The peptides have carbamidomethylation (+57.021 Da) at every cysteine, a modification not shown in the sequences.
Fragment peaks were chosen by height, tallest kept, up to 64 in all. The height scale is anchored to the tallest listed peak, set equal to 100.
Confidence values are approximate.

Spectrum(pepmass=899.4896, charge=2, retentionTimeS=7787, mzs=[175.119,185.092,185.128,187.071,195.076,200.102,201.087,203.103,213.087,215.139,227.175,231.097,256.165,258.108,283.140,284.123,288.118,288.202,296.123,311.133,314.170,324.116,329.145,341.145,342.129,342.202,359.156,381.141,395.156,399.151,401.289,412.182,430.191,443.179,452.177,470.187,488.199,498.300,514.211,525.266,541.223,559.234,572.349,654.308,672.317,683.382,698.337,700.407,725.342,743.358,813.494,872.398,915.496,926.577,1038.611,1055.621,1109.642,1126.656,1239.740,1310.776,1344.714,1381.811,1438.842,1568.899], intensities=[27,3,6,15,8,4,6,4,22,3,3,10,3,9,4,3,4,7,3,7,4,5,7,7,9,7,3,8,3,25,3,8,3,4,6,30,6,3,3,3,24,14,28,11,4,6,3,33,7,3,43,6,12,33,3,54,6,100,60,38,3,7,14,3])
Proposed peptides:
1. ETEGAALAEILQGNLIR, probability 99%
Molecular formula: C77H132N22O27
Calculated mass: 1796.9632 Da
Precursor error: +0.8 ppm
Share of listed intensity explained: 86%
Backbone bonds with an ion: 14 of 16
From protein: YicC family protein (SPO1944, Q5LS26)
Measured neutral mass: 1796.965 Da
Peak annotations: 175.119 -> y1 | 288.202 -> y2 | 401.289 -> y3 | 572.349 -> y5 | 700.407 -> y6 | 813.494 -> y7 | 926.577 -> y8 | 1055.621 -> y9 | 1126.656 -> y10 | 1239.740 -> y11 | 1310.776 -> y12 | 1381.811 -> y13 | 1438.842 -> y14 | 231.097 -> b2 | 488.199 -> b5 | 559.234 -> b6 | 672.317 -> b7 | 743.358 -> b8 | 872.398 -> b9 | 498.300 -> y4-NH3 | 683.382 -> y6-NH3 | 1109.642 -> y10-NH3 | 213.087 -> b2-H2O | 342.129 -> b3-H2O | 399.151 -> b4-H2O | 470.187 -> b5-H2O | 541.223 -> b6-H2O | 654.308 -> b7-H2O | 725.342 -> b8-H2O | 203.103 -> a2 | 185.128 -> internal AL | 187.071 -> internal EG | 200.102 -> internal GAA | 201.087 -> internal AE | 227.175 -> internal IL | 256.165 -> internal AAL | 258.108 -> internal EGA | 288.118 -> internal TEG | 314.170 -> internal LAE | 329.145 -> internal EGAA | 359.156 -> internal TEGA

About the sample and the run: Species in the dataset: Alteromonas macleodii and Ruegeria pomeroyi DSS-3. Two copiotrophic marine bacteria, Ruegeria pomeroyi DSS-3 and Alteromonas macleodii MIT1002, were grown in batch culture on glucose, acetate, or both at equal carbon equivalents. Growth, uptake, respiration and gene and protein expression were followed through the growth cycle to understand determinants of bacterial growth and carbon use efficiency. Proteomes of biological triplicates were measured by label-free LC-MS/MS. Experimental condition: strain: DSS-3; material: cells; medium: acetate. Proteolysis: trypsin. Instrument = Orbitrap Fusion.